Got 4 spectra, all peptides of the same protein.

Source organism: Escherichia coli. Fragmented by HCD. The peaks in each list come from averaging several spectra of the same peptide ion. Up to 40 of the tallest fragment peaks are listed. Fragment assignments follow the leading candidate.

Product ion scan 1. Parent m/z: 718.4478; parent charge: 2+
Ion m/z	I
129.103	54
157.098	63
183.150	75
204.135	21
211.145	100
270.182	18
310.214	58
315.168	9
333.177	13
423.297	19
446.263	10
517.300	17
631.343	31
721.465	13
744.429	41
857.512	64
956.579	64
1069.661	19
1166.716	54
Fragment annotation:
a1 129.103
b1 157.098
internal-IP-CO 183.150
y2 204.135
internal-IP 211.145
b2 270.182
internal-PLV 310.214
y3-H2O 315.168
y3 333.177
internal-IPLV 423.297
y4 446.263
y5 517.300
y6 631.343
y7 744.429
y8 857.512
y9 956.579
y10 1069.661
y11 1166.716
Top candidate: [+43.0058]-LIPLVILNALEGK
Assignment confidence: 0.99

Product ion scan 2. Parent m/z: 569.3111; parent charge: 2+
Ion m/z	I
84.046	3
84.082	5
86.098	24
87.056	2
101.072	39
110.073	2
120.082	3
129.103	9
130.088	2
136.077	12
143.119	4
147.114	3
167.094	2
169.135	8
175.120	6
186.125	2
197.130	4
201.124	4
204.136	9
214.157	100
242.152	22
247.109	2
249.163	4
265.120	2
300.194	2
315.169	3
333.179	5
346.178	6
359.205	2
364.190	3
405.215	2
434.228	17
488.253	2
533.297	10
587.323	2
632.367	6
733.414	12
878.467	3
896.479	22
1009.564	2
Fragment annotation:
immonium E-H2O 84.046
immonium K-NH3 84.082
immonium L/I 86.098
a1 101.072
y1-H2O 129.103
y1-NH3 130.088
immonium Y 136.077
y1 147.114
y2-H2O 186.125
internal-TV 201.124
y2 204.136
a2 214.157
b2 242.152
internal-YT-H2O 247.109
internal-YT 265.120
internal-TVV 300.194
y3-H2O 315.169
y3 333.179
internal-YTV-H2O 346.178
internal-YTV 364.190
b3 405.215
y4 434.228
b4-H2O 488.253
y5 533.297
b5-H2O 587.323
y6 632.367
y7 733.414
y8-H2O 878.467
y8 896.479
y9 1009.564
Top candidate: [+57.0215]-ALYTVVTEGK
Assignment confidence: 0.99

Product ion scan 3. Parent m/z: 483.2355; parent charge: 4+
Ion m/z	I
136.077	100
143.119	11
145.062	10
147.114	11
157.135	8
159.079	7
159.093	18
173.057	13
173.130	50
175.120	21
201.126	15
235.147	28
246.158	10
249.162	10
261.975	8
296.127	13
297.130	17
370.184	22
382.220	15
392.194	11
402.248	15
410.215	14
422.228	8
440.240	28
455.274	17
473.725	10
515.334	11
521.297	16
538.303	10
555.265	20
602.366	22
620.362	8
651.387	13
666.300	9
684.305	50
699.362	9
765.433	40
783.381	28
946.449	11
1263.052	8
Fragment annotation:
immonium Y 136.077
a2 145.062
immonium W 159.093
b2 173.057
y1 175.120
y2 246.158
y6^2+ 392.194
y3-H2O 422.228
y3 440.240
y7^2+ 473.725
y4 555.265
y5-H2O 666.300
y5 684.305
y6 783.381
y7 946.449
Top candidate: GDQIRDWLYVEDH[+57.0215]AR
Assignment confidence: 0.99

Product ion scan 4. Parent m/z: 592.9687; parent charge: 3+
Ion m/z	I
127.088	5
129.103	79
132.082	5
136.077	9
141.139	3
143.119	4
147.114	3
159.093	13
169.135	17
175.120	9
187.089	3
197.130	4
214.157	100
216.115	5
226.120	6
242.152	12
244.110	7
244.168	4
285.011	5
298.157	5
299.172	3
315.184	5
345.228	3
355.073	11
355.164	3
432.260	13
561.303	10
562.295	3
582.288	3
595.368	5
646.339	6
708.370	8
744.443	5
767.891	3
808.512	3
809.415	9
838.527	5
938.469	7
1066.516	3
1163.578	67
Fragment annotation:
immonium W 159.093
y1 175.120
a3 214.157
internal-PQ 226.120
b3 242.152
y3 345.228
internal-PQE 355.164
y4 432.260
y5 561.303
y10^2+ 582.288
y11^2+ 646.339
y6 708.370
y7 809.415
y8 938.469
y9 1066.516
y10 1163.578
Top candidate: ALGW[+58.0055]KPQETFESGIR
Assignment confidence: 0.99

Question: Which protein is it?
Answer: dTDP-glucose 4,6-dehydratase 1 (rfbB, P37759).

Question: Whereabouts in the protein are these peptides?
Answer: LIPLVILNALEGK (207-219), GDQIRDWLYVEDHAR (227-241), ALYTVVTEGK (242-251), ALGWKPQETFESGIR (314-328).

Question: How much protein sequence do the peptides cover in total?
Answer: 53 of its 361 residues (15%).